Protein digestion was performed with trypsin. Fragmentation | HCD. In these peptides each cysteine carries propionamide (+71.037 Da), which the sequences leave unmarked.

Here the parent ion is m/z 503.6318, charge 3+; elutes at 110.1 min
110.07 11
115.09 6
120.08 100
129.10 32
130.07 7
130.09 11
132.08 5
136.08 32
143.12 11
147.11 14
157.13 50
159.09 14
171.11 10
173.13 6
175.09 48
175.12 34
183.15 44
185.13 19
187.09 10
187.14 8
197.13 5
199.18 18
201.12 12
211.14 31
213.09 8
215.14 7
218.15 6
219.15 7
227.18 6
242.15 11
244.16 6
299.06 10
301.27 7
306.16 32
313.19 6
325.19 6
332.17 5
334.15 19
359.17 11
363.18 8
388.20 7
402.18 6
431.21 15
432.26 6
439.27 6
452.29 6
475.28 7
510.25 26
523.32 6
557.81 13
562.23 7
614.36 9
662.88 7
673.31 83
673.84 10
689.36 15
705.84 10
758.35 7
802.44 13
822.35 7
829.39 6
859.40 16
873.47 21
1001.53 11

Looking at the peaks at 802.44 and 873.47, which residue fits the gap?
A difference of 71.03 is observed; it matches alanine (A), residue mass 71.04.

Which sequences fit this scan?
ALPLLQALQEKER (prob. 0.99)

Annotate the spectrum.
175.12 → y1
432.26 → y3
689.36 → y5
802.44 → y6
873.47 → y7
1001.53 → y8
557.81 → y9(2+)
614.36 → y10(2+)
662.88 → y11(2+)
185.13 → b2
157.13 → a2

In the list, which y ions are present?
y1, y3, y5, y6, y7, y8, y9, y10 and y11.